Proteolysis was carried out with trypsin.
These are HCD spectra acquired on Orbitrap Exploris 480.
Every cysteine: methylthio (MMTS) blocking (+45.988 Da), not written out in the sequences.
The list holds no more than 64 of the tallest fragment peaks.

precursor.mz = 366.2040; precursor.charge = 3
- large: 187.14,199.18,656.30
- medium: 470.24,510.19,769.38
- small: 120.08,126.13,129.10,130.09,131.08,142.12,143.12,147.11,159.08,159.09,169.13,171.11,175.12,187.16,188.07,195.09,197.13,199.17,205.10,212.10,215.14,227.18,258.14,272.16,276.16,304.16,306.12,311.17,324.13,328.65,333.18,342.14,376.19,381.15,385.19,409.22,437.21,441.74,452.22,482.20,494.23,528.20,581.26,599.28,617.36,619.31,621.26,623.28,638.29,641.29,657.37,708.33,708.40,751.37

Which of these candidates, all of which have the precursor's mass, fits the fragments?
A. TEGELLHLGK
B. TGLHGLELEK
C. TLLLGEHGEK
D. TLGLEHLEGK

The answer is TLLLGEHGEK, option C.

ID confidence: 0.99
Assignments: a2 = 187.14 | y6 = 656.30 | LL-CO internal = 199.18 | y7 = 769.38 | y4 = 470.24 | b2 = 215.14 | GEH internal = 324.13 | y7++ = 385.19 | y3 = 333.18 | y1-H2O = 129.10 | LG-CO internal = 143.12 | LL internal = 227.18 | GEHG internal = 381.15 | y1 = 147.11 | y6-H2O = 638.29 | GEH-H2O internal = 306.12 | y6++ = 328.65 | y5 = 599.28 | y1-NH3 = 130.09 | y4-H2O = 452.22 | HG internal = 195.09 | LGEH internal = 437.21 | LG internal = 171.11 | y7-H2O = 751.37 | y8++ = 441.74 | b2-H2O = 197.13 | y7-H2O++ = 376.19 | y5-H2O = 581.26 | y2 = 276.16 | y2-H2O = 258.14